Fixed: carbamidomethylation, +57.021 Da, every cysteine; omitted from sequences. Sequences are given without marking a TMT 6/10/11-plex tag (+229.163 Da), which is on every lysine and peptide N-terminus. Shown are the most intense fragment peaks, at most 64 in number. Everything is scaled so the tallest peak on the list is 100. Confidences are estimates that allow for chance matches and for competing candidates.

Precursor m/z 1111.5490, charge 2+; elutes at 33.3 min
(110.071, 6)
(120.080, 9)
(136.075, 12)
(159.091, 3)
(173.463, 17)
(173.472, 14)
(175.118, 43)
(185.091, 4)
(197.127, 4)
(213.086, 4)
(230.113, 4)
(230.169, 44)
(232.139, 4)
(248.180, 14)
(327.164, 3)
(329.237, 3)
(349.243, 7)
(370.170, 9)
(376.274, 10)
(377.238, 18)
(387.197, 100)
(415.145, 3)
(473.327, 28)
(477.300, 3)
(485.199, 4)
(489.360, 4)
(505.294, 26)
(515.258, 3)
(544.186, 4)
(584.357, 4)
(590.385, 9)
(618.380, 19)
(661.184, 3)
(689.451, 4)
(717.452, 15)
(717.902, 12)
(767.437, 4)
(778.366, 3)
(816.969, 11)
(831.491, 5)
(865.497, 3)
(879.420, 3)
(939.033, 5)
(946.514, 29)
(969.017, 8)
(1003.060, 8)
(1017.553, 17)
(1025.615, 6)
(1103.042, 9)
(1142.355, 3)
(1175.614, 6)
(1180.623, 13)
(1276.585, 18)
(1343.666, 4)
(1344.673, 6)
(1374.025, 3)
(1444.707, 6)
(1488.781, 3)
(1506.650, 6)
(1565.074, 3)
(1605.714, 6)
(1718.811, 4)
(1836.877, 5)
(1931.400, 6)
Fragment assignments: 175.118 (y1 +R), 387.197 (y3 +PD), 778.366 (y6 +LYD), 879.420 (y7 +T), 1276.585 (y10 +AYY), 377.238 (b1 +F), 505.294 (b2 +Q), 618.380 (b3 +L), 717.452 (b4 +V), 831.491 (b5 +N), 946.514 (b6 +D), 1017.553 (b7 +A), 1180.623 (b8 +Y), 1343.666 (b9 +Y), 1444.707 (b10 +T), 370.170 (y3-NH3), 485.199 (y4-NH3), 349.243 (a1), 477.300 (a2), 590.385 (a3), 689.451 (a4), 1103.042 (parent-NH3²⁺), 185.091 (DP-CO internal), 213.086 (DP internal), 120.080 (immonium F), 136.075 (immonium Y), 230.169 (intact tag), 1344.673 (b9 13C)
Ranking:
1. FQLVNDAYYTLYDPDR 99%
PTMs: only the fixed ones
Mass error: -2.7 ppm
Intensity explained: 65%
Cleavages seen: 12 of 15
Source protein: J domain-containing protein (CTHT_0059270, G0SD81)
Location: 56-71
Precursor neutral mass: 2221.083 Da
Residues the ladder does not order: L11-D13, P14-D15

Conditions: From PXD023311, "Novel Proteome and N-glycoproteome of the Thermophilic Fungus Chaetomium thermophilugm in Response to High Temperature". organism=Thermochaetoides thermophila. Sample conditions: strain: CGMCC 3.17990; material: mycelium; medium: CCM medium; time: 3 days growth; temperature: 30, 50 and 55 °C mixed in one TMT set; fraction: 5. The protein sample was treated with trypsin for digestion. Peptides were fragmented with HCD and the spectra were recorded on Q Exactive Plus.